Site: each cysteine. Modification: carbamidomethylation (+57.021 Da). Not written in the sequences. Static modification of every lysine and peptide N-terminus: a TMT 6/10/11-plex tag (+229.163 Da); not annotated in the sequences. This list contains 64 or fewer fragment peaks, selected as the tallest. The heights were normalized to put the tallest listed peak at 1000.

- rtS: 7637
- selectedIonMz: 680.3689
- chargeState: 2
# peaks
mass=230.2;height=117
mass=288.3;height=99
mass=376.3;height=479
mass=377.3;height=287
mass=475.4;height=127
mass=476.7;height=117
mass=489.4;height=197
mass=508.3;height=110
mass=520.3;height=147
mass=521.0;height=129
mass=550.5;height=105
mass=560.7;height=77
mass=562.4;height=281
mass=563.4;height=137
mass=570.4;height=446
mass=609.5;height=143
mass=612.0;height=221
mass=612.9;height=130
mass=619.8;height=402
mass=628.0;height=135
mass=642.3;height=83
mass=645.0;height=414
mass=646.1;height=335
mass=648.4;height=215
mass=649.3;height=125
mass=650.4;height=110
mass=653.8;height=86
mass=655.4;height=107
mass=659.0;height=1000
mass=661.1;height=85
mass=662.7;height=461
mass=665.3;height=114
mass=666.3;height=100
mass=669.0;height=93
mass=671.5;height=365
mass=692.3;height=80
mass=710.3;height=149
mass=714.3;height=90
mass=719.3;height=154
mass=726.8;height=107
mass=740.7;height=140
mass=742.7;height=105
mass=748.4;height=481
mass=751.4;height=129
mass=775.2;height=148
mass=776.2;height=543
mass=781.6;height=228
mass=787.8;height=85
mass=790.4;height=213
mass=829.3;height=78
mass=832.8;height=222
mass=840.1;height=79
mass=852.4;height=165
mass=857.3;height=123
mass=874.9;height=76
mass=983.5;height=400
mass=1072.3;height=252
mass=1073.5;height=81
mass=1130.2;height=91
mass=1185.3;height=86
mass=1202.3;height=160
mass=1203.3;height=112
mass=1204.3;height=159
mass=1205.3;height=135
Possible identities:
- FMTTFSQLR, confident
Molecular formula: C59[13C]4H99N14[15N]O16S
Intensity explained: 19%
Bond coverage: 6 of 8
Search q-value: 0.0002
Protein: Leucine-rich repeat-containing protein 20 (LRRC20, Q8TCA0)
Location: 69-77
Precursor neutral mass: 1358.723 Da
Residues whose order the peaks leave open: S6-Q7, L8-R9
Fragment ions: y2 (288.3) | y6++ (376.3) | b2 (508.3) | b3 (609.5) | parent-H2O++ (671.5) | b4-H2O (692.3) | b4 (710.3) | y6 (751.4) | a5 (829.3) | y7 (852.4) | b5 (857.3) | y8 (983.5)

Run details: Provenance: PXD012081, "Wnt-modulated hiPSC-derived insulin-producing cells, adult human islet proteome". Sample from Homo sapiens. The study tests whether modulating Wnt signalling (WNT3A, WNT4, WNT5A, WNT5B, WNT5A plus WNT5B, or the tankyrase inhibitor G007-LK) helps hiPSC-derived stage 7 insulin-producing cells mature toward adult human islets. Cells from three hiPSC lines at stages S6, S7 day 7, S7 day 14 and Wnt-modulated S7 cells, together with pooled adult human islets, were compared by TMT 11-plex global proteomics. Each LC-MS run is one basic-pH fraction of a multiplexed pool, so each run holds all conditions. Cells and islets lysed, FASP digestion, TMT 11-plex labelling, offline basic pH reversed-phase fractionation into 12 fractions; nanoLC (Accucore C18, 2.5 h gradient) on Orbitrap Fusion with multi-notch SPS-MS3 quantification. Sample details: run type: fraction series; material: hiPSC-derived pancreatic endocrine cells and adult pancreatic islets (mixed in TMT pool); extract: basic pH reversed-phase peptide fraction. enzyme=trypsin. Which instrument and fragmentation? Orbitrap Fusion and CID. Fragment m/z values are accurate only to about 0.5.